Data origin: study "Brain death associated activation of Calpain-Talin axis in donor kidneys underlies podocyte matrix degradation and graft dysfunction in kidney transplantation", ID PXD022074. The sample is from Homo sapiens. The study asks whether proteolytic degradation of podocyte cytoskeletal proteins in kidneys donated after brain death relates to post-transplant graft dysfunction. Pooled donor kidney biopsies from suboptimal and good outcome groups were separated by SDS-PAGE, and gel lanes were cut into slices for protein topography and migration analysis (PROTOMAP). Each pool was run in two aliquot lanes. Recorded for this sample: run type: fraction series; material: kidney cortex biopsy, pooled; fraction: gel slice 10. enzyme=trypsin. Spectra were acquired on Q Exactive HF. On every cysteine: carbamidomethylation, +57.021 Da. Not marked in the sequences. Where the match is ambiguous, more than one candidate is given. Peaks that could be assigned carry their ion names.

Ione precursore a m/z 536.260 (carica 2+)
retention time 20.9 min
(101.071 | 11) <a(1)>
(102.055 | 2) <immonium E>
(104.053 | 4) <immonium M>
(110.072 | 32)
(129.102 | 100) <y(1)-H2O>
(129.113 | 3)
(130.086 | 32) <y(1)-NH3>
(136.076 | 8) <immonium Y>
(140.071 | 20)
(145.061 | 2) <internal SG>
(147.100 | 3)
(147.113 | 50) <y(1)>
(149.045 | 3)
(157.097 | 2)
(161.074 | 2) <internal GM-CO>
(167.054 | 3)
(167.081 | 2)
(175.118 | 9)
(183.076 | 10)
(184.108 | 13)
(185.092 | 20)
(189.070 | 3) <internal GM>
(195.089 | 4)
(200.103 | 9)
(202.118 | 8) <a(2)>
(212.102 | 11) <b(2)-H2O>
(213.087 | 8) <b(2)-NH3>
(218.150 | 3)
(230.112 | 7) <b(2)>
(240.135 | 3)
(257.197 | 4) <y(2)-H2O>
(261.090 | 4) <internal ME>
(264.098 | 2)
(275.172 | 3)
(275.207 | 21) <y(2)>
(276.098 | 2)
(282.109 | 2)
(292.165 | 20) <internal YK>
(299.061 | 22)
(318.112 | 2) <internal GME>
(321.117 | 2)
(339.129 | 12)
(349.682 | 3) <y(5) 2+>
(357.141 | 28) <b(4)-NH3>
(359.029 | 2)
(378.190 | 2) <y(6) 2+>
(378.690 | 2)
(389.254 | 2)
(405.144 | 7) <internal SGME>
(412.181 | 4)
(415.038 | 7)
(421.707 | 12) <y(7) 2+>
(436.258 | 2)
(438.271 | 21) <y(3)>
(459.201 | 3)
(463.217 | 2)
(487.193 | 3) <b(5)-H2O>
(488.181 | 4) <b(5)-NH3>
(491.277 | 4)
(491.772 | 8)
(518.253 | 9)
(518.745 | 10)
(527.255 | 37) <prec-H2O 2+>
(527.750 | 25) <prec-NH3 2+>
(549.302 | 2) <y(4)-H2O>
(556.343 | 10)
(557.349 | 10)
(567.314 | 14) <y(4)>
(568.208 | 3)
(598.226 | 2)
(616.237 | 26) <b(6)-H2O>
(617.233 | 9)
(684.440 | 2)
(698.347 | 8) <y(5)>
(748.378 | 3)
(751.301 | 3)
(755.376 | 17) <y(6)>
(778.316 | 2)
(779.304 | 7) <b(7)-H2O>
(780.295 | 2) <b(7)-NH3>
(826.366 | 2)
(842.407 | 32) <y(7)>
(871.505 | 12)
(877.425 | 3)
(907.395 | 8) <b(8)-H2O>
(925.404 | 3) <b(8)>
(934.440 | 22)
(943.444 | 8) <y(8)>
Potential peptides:
  QTSGMEYKK, probability 0.99
Modifications: none
Elemental formula: C45H74N12O16S
Calculated mass: 1070.5066 Da
Intensity explained: 63%
Backbone bonds with an ion: 8 of 8
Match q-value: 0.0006